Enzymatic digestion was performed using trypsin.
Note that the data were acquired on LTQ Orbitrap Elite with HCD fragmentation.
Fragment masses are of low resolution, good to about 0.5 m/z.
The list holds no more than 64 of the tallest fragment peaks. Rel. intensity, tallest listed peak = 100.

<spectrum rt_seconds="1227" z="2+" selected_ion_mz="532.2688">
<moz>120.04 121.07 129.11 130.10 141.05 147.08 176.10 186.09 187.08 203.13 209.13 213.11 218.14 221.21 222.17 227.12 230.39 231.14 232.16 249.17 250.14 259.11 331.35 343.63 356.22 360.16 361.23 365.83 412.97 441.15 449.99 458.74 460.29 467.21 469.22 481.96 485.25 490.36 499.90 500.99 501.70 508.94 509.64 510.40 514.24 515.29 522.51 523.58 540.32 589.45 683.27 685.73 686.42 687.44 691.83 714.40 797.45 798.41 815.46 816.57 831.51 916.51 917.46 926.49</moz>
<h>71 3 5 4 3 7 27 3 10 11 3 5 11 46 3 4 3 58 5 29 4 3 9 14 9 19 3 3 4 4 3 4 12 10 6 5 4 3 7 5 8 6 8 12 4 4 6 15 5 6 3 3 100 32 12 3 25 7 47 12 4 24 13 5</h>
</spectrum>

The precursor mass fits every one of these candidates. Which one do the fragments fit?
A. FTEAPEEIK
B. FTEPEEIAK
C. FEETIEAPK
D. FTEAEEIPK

Answer: B, FTEPEEIAK.

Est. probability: 0.99
What each peak is:
129.11 y1-H2O
147.08 y1
218.14 y2
221.21 a2
231.14 b2-H2O or y4++
249.17 b2
331.35 y3
343.63 y6++
360.16 b3-H2O
361.23 b3-H2O isotope
458.74 y8++
460.29 y4
523.58 p-H2O++
589.45 y5
686.42 y6
687.44 y6 isotope
797.45 y7-H2O
815.46 y7
816.57 y7 isotope
916.51 y8